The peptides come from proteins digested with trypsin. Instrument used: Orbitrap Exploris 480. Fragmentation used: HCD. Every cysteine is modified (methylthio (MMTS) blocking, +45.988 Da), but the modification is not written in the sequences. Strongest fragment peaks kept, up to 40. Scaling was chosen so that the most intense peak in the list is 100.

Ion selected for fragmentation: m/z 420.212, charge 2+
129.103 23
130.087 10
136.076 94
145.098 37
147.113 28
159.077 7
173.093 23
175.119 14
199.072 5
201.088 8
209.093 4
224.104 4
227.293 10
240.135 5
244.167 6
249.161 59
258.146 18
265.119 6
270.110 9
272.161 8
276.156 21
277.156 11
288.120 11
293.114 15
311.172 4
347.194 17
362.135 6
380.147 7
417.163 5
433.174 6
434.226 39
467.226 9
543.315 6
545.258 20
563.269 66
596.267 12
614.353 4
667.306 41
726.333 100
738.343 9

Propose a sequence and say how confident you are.
IYESAEK (prob. 99%)

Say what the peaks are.
* 147.113 = y(1)
* 276.156 = y(2)
* 347.194 = y(3)
* 434.226 = y(4)
* 563.269 = y(5)
* 726.333 = y(6)
* 277.156 = b(2)
* 129.103 = y(1)-H2O
* 130.087 = y(1)-NH3
* 258.146 = y(2)-H2O
* 545.258 = y(5)-H2O
* 249.161 = a(2)
* 159.077 = int SA
* 173.093 = int AE-CO
* 201.088 = int AE
* 265.119 = int YE-CO
* 270.110 = int ESA-H2O
* 288.120 = int ESA
* 293.114 = int YE
* 362.135 = int YES-H2O
* 380.147 = int YES
* 417.163 = int ESAE
* 136.076 = Imm-Y

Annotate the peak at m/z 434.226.
At m/z 434.226 the ion is y(4), which denotes the last 4 residues (SAEK), charge 1+.